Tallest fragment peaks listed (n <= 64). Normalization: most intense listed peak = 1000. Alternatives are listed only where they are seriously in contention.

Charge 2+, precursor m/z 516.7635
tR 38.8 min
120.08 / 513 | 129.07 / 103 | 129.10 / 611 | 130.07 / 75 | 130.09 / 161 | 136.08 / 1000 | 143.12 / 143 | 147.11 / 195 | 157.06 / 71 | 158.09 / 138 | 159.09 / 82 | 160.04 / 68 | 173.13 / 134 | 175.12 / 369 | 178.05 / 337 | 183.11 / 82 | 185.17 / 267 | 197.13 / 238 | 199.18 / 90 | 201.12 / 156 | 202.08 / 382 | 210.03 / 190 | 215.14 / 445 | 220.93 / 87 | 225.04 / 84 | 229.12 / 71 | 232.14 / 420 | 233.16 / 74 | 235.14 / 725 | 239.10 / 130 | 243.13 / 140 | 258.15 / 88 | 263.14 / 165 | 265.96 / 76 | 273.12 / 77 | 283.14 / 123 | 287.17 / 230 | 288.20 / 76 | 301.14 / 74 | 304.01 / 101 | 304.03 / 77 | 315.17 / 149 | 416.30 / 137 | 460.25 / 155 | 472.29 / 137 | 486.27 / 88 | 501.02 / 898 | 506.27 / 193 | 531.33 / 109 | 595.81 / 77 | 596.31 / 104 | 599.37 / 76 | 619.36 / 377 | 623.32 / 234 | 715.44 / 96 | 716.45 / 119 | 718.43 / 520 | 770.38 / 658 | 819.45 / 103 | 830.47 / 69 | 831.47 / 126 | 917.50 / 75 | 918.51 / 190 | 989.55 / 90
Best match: YVFYLN(deam)GR
Est. probability: 99%
Alternatives: none close
Mods: deamidation on N6 | Share of listed intensity explained: 33% | Backbone bonds with an ion: 5 of 7 | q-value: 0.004 | Protein: NACHT, LRR and PYD domains-containing protein 14 (NLRP14, Q86W24) | Taxon: Homo sapiens | Observed mass: 1031.512 Da
Marked peaks: 175.12: y1; 232.14: y2; 460.25: y4; 623.32: y5; 770.38: y6; 263.14: b2; 158.09: y1-NH3; 235.14: a2; 120.08: imm F; 136.08: imm Y

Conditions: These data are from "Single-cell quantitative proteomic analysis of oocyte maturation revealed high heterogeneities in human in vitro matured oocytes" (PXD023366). The biological material was derived from Homo sapiens. Conditions of this sample: material: oocyte (single cell); time: germinal vesicle stage; treatment: none (immature). Digestion enzyme: trypsin. Precursors were fragmented using HCD; instrument: Q Exactive HF.